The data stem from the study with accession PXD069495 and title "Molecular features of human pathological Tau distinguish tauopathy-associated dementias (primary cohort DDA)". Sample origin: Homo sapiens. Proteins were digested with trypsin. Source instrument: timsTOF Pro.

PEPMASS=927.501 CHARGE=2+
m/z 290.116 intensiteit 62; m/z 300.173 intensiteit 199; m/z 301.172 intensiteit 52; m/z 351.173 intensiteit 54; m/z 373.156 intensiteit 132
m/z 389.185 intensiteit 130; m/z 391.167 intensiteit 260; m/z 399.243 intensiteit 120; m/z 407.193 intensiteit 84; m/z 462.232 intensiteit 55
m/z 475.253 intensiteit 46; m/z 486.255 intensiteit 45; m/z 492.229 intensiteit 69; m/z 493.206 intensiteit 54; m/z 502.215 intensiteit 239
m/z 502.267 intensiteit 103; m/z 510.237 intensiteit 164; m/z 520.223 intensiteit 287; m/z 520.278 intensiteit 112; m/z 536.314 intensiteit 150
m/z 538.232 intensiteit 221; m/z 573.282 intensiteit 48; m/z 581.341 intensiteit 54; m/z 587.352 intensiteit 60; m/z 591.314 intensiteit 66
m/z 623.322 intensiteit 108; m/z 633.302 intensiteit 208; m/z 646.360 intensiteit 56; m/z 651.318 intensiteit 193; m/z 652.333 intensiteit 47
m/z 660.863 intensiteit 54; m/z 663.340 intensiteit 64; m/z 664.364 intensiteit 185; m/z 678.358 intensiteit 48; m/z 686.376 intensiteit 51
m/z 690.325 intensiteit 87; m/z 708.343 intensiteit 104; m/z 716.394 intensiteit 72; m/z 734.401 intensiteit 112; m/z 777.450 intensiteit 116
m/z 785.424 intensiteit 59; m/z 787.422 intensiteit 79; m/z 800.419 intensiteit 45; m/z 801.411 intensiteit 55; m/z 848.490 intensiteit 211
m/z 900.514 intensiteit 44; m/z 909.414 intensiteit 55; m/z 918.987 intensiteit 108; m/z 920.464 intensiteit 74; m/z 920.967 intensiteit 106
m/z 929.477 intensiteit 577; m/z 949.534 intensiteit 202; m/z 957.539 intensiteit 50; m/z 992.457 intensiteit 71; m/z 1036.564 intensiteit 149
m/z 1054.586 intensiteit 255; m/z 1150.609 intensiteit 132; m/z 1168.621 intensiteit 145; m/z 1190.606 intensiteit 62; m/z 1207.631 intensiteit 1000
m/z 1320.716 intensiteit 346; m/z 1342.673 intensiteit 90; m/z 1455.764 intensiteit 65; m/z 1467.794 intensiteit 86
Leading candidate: WLVLC[Propionamide]NPGLAEVIAER [0.99]
Modified residues: propionamide on C5 | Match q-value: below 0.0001 | Taxon: Homo sapiens | Order taken from the database: W1-L2, V12-R16
Identified fragments:
b2: 300.173
b3: 399.243
y5: 587.352
y12-NH3++: 663.340
b5: 686.376
y6: 716.394
y7: 787.422
b6: 800.419
y8: 900.514
p-NH3++: 918.987
y9: 957.539
y10-H2O: 1036.564
y10: 1054.586
y11-H2O: 1150.609
y11: 1168.621
y12: 1342.673
y13: 1455.764